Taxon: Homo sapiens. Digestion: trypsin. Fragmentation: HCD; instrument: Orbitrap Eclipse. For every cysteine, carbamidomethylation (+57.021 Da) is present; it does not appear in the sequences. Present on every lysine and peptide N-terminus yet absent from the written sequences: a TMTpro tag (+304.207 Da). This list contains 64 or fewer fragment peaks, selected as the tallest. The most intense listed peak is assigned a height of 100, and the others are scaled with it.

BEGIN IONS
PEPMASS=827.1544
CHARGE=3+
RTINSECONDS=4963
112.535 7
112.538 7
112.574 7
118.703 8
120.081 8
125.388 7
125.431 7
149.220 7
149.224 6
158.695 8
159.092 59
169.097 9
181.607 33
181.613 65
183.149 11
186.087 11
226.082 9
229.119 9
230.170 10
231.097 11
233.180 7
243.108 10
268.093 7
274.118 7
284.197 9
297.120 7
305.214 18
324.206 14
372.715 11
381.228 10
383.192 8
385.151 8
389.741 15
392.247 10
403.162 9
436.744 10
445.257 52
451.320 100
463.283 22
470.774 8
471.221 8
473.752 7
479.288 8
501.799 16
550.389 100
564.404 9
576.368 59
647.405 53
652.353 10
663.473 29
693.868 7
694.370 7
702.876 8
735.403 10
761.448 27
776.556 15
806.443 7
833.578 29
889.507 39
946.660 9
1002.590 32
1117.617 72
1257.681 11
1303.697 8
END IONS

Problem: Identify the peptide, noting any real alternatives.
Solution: SALANQIDWTEIGLIVK
Estimated probability: 99%

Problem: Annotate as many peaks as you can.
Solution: 451.32 y1; 550.39 y2; 1117.62 b8; 576.37 b3; 159.09 immonium W; 647.41 b4; 889.51 b6; 1002.59 b7; 833.58 y5; 663.47 y3; 761.45 b5; 463.28 b2; 305.21 intact tag; 776.56 y4; 186.09 AN internal; 231.10 TE internal; 243.11 NQ internal; 392.25 b1; 403.16 DWT internal; 284.20 IGL internal; 946.66 y6; 229.12 ID internal; 385.15 DWT-H2O internal; 471.22 NQID internal; 1303.70 b9

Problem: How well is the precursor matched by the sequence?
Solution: m/z (calc) = 827.1520; error = +2.8 ppm.

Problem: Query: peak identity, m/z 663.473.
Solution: That's y3 at m/z 663.473, in other words the last 3 residues (IVK), charge 1+.